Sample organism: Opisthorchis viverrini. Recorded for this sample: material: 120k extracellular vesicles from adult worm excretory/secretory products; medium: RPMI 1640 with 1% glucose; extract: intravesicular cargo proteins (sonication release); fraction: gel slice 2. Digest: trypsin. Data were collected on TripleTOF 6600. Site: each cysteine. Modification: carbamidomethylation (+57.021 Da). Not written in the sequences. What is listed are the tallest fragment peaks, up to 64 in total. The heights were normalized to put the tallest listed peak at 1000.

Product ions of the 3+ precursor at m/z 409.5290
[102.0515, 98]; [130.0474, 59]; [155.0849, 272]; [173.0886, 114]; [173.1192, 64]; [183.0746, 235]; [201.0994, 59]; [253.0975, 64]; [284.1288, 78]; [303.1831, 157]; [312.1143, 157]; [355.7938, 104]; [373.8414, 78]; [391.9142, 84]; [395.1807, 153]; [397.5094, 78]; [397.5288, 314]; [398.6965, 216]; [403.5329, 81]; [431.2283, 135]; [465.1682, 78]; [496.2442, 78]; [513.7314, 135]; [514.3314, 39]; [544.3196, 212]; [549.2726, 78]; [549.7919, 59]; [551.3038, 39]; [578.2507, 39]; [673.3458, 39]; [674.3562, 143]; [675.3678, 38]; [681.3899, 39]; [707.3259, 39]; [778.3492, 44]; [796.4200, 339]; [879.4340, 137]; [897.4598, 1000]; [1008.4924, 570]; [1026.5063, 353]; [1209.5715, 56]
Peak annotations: 897.4598 [y8], 1008.4924 [y9-H2O], 1026.5063 [y9], 796.4200 [y7], 183.0746 [b2-H2O], 398.6965 [y7++], 544.3196 [y5], 303.1831 [y3], 312.1143 [b3-H2O], 879.4340 [y8-H2O], 431.2283 [y4], 513.7314 [y9++], 173.0886 [a2], 102.0515 [a1], 403.5329 [parent-H2O+++], 549.2726 [y10++], 253.0975 [internal DH], 778.3492 [b7-H2O], 681.3899 [y6]
Sequence: EAETDHLQGAR
Conf.: high
Competing matches: n/a
Molecular formula: C49H79N17O20
Calculated monoisotopic mass: 1225.5687 Da
Bond coverage: 8 of 10
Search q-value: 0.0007
Neutral mass: 1225.565 Da